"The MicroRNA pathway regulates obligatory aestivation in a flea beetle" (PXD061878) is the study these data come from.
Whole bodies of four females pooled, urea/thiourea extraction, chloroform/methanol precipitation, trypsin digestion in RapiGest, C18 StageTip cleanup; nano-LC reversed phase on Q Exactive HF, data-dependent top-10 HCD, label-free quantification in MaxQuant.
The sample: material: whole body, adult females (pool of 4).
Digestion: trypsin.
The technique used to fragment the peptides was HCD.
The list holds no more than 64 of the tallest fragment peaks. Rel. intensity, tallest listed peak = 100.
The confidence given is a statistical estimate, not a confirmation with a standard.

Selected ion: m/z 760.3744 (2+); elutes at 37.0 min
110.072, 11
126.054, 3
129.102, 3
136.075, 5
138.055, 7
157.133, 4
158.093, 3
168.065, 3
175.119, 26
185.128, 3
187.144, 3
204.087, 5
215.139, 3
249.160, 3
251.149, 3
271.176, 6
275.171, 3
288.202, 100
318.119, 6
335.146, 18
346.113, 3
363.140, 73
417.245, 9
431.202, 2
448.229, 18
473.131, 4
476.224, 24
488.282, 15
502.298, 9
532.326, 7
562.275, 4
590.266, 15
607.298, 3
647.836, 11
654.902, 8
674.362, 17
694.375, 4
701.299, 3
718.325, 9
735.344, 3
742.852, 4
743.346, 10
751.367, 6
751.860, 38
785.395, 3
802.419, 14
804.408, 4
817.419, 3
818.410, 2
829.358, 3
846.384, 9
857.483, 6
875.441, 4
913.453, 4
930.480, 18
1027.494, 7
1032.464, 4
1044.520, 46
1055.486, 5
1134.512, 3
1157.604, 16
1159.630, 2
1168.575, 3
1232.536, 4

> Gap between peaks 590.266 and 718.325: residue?
The distance between the peaks is 128.059, which fits the residue mass of glutamine (Q), 128.059.

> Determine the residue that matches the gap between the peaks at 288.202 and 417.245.
A residue mass of 129.043, that of glutamate (E), matches the observed gap of 129.043.

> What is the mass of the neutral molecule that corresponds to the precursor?
By the relation M = (m/z − 1.00728) × 2, M is 1518.734 Da.

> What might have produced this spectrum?
(-17.03)-QNHLNQQWAELR, confident

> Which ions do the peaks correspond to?
y(1) = 175.119, y(2) = 288.202, y(3) = 417.245, y(4) = 488.282, y(5) = 674.362, y(6) = 802.419, y(7) = 930.480, y(8) = 1044.520, y(9) = 1157.604, y(10)^2+ = 647.836, b(3) = 363.140, b(4) = 476.224, b(5) = 590.266, b(6) = 718.325, b(7) = 846.384, b(8) = 1032.464, b(10) = 1232.536, y(1)-NH3 = 158.093, y(2)-NH3 = 271.176, y(6)-NH3 = 785.395, y(7)-NH3 = 913.453, y(8)-NH3 = 1027.494, b(3)-NH3 = 346.113, b(6)-NH3 = 701.299, b(7)-NH3 = 829.358, a(3) = 335.146, a(4) = 448.229, a(5) = 562.275, precursor-H2O^2+ = 751.367, precursor-NH3^2+ = 751.860, int HL = 251.149, immonium H = 110.072

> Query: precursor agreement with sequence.
The calculated value is m/z 760.3737, and the resulting error is +1.0 ppm.

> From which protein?
Spectrin beta chain (PSYICH_LOCUS1264, A0A9P0CIG6), residues 926 to 937.